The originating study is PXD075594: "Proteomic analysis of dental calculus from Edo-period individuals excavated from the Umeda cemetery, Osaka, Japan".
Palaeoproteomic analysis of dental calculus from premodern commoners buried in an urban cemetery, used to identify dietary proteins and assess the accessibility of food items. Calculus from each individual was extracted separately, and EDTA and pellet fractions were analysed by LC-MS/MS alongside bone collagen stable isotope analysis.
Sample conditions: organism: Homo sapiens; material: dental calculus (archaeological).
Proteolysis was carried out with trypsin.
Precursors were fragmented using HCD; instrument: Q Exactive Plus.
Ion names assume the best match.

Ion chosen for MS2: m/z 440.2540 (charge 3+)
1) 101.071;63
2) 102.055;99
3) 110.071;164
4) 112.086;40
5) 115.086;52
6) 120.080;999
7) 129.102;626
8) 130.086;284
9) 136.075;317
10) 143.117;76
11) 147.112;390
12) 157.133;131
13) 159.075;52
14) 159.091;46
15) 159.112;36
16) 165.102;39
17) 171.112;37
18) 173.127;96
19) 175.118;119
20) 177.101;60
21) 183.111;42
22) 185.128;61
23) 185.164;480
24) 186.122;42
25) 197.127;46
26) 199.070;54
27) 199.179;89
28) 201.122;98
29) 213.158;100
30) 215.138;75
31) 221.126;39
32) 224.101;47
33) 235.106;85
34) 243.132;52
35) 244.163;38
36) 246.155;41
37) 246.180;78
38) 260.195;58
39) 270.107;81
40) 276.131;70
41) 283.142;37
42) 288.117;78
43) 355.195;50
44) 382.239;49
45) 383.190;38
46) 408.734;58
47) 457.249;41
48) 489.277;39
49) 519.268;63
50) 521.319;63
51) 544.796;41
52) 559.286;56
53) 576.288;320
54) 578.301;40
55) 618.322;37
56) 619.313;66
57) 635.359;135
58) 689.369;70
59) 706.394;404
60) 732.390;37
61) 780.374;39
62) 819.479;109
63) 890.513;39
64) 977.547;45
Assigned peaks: y1 at 147.112, y4 at 521.319, y5 at 635.359, y6 at 706.394, y7 at 819.479, y8 at 890.513, y9 at 977.547, y9^2 at 489.277, b2 at 213.158, y1-H2O at 129.102, y1-NH3 at 130.086, y6-NH3 at 689.369, y10-H2O^2 at 544.796, a2 at 185.164, int. AI-CO at 157.133, int. SA at 159.075, int. AI at 185.128, int. LE-CO at 215.138, int. LE at 243.132, int. ESA-H2O at 270.107, int. ESA at 288.117, immonium E at 102.055, immonium R-NH3 at 112.086, immonium F at 120.080
Possible peptides:
#1 VLESAIANARFK [0.70]
#2 VIESAIANARFK [0.30]
Measured neutral mass: 1317.740 Da